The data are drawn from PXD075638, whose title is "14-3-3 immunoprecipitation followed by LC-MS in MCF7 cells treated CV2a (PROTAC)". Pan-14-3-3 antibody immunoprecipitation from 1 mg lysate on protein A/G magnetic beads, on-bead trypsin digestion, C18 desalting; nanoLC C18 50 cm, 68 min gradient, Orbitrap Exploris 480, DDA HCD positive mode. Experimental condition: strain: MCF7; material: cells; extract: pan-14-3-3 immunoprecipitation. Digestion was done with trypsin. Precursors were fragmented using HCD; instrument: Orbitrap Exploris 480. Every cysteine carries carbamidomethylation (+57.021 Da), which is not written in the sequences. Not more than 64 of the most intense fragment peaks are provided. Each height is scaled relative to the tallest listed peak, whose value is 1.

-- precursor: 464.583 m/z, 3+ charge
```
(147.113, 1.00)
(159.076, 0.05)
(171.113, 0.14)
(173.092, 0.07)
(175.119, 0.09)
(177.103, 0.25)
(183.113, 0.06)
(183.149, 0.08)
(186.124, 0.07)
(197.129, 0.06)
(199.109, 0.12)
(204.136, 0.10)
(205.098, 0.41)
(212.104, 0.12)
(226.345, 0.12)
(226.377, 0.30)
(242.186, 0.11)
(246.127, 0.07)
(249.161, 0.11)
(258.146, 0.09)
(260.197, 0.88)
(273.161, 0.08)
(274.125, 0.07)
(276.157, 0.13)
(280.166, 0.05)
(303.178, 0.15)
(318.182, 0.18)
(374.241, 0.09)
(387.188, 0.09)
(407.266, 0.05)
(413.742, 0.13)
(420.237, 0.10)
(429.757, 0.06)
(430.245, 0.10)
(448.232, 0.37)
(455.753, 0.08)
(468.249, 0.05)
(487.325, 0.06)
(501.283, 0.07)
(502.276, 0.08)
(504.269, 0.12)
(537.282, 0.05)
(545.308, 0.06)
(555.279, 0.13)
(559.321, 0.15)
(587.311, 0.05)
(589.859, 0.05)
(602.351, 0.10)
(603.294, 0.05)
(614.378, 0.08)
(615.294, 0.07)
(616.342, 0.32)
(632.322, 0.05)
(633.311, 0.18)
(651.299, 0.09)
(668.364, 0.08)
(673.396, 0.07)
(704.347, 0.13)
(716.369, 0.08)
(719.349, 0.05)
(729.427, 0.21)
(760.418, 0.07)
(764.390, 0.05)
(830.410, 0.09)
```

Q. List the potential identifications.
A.
- RYGAPSSADLGLGK, probability 0.99

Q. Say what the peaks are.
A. y1 at 147.113 | y2-H2O at 186.124 | y2 at 204.136 | y4 at 374.241 | b8-NH3++ at 387.188 | a4 at 420.237 | b4 at 448.232 | y5 at 487.325 | y6 at 602.351 | b6-NH3 at 615.294 | b6 at 632.322 | y7 at 673.396 | b7 at 719.349 | y8 at 760.418

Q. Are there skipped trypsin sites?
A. The sequence shows 1: after R1.

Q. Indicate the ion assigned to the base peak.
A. For m/z 147.113, the assignment is y1: the last residue (K), charge 1+.